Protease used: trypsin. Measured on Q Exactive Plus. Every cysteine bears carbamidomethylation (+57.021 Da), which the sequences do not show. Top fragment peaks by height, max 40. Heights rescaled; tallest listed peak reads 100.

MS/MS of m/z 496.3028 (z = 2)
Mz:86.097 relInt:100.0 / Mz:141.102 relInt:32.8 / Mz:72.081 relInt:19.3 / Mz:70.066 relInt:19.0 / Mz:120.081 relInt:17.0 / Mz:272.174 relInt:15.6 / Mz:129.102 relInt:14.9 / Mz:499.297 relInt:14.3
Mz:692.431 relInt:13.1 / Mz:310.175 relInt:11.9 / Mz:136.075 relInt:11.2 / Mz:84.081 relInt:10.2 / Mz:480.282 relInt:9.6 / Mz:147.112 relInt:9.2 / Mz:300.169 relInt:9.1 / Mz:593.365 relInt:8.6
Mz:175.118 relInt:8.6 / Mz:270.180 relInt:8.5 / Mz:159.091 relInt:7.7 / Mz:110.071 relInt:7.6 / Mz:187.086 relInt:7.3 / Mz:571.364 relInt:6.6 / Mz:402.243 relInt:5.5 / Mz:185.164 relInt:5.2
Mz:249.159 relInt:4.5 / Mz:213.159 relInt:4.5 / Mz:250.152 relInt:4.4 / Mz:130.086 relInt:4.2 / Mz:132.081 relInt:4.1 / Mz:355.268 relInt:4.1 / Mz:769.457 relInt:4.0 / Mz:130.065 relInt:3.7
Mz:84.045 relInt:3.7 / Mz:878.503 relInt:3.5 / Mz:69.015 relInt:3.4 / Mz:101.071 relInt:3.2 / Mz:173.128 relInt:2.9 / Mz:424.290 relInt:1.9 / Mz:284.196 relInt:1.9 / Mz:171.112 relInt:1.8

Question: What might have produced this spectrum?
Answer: LWVIGLYK
Conf.: 99%

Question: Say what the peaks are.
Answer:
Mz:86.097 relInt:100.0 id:imm. L/I / Mz:141.102 relInt:32.8 id:? / Mz:72.081 relInt:19.3 id:imm. V / Mz:70.066 relInt:19.0 id:? / Mz:120.081 relInt:17.0 id:? / Mz:272.174 relInt:15.6 id:a2 / Mz:129.102 relInt:14.9 id:y1-18 / Mz:499.297 relInt:14.3 id:?
Mz:692.431 relInt:13.1 id:y6 / Mz:310.175 relInt:11.9 id:y2 / Mz:136.075 relInt:11.2 id:imm. Y / Mz:84.081 relInt:10.2 id:imm. K-17 / Mz:480.282 relInt:9.6 id:y4 / Mz:147.112 relInt:9.2 id:y1 / Mz:300.169 relInt:9.1 id:b2 / Mz:593.365 relInt:8.6 id:y5
Mz:175.118 relInt:8.6 id:? / Mz:270.180 relInt:8.5 id:VIG internal / Mz:159.091 relInt:7.7 id:imm. W / Mz:110.071 relInt:7.6 id:? / Mz:187.086 relInt:7.3 id:? / Mz:571.364 relInt:6.6 id:? / Mz:402.243 relInt:5.5 id:? / Mz:185.164 relInt:5.2 id:VI-28 internal
Mz:249.159 relInt:4.5 id:? / Mz:213.159 relInt:4.5 id:VI internal / Mz:250.152 relInt:4.4 id:? / Mz:130.086 relInt:4.2 id:y1-17 / Mz:132.081 relInt:4.1 id:? / Mz:355.268 relInt:4.1 id:? / Mz:769.457 relInt:4.0 id:? / Mz:130.065 relInt:3.7 id:?
Mz:84.045 relInt:3.7 id:? / Mz:878.503 relInt:3.5 id:y7 / Mz:69.015 relInt:3.4 id:? / Mz:101.071 relInt:3.2 id:? / Mz:173.128 relInt:2.9 id:? / Mz:424.290 relInt:1.9 id:? / Mz:284.196 relInt:1.9 id:IGL internal / Mz:171.112 relInt:1.8 id:IG internal

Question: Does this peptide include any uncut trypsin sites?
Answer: None.

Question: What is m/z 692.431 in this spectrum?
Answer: Ion y6 is the peak at m/z 692.431: the last 6 residues (VIGLYK), charge 1+.